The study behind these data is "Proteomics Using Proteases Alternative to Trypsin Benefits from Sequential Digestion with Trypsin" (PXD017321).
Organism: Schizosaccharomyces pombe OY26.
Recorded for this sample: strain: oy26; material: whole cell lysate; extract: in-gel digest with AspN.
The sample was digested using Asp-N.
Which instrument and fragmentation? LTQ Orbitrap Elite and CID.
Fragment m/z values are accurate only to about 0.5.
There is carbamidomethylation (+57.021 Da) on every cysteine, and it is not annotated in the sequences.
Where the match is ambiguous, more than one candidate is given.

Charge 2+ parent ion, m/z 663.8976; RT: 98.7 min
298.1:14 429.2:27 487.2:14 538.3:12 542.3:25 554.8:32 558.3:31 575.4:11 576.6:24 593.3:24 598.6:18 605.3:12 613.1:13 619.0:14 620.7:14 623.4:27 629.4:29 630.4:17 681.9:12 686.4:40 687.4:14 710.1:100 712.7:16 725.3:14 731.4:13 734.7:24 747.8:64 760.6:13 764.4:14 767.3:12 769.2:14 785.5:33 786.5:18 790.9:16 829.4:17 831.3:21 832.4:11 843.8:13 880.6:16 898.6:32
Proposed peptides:
#1 DTVIIVKPIDTL, 90%
Mods: none | Elemental formula: C61H107N13O19 | Calculated mass: 1325.7806 Da | Error: +0.0 ppm | Bond coverage: 4 of 11 | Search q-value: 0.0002 | Species: Schizosaccharomyces pombe | Precursor neutral mass: 1325.781 Da
Ion assignments:
* 298.1 = b(3)-H2O
* 429.2 = b(4)
* 542.3 = b(5)
* 558.3 = y(5)
* 623.4 = b(6)-H2O
* 686.4 = y(6)
* 687.4 = y(6) isotope
* 785.5 = y(7)
* 786.5 = y(7) isotope
* 880.6 = y(8)-H2O
* 898.6 = y(8)